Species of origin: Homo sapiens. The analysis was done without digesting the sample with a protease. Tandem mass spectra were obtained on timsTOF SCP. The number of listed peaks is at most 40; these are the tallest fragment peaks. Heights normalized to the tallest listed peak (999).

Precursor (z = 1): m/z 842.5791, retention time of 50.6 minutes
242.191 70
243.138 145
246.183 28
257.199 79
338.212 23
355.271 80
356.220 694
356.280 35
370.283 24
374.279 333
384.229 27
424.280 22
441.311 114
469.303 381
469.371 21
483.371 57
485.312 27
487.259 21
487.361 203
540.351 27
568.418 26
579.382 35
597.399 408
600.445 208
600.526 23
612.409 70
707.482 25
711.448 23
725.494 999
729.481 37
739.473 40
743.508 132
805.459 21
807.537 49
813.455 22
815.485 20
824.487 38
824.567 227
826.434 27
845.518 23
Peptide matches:
#1 IEILKKV 85%
#2 ELLLKKV 5%
The evidence is split between these peptides.
Formula: C40H75N9O10 | Calculated mass: 841.5637 Da | Order not fixed by the main ion series: none
Assigned peaks (best match):
242.191 → internal-LK
243.138 → b2
246.183 → y2
257.199 → internal-KK
355.271 → internal-ILK
356.220 → b3
356.280 → internal-ILK M+1
370.283 → internal-LKK
374.279 → y3
441.311 → a4
469.303 → b4
483.371 → internal-ILKK
487.361 → y4
579.382 → b5-H2O
597.399 → b5
600.445 → y5
707.482 → b6-H2O
725.494 → b6
729.481 → y6
824.567 → parent-H2O